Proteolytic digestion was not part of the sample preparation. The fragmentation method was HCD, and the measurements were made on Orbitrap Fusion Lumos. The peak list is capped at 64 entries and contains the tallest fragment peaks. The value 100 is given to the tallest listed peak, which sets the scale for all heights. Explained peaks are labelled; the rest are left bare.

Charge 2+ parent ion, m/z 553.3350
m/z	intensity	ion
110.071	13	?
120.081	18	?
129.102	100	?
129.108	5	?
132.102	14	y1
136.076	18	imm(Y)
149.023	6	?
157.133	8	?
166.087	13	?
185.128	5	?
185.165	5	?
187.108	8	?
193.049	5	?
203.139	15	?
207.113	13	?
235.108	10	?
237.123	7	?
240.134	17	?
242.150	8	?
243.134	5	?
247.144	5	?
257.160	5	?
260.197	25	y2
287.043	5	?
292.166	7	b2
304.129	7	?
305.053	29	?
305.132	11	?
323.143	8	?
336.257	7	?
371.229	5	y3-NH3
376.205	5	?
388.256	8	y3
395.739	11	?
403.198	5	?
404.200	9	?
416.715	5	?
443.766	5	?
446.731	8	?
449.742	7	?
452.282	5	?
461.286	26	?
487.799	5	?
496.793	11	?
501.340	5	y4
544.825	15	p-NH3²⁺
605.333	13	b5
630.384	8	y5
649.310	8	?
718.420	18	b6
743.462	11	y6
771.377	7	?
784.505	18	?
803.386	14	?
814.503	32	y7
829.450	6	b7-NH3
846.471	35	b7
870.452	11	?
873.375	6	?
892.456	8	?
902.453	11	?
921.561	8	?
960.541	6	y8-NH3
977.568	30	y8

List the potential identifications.
#1 KYALELQKL, 99%

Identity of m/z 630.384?
m/z 630.384, ion y5, the last 5 residues (ELQKL), charge 1+.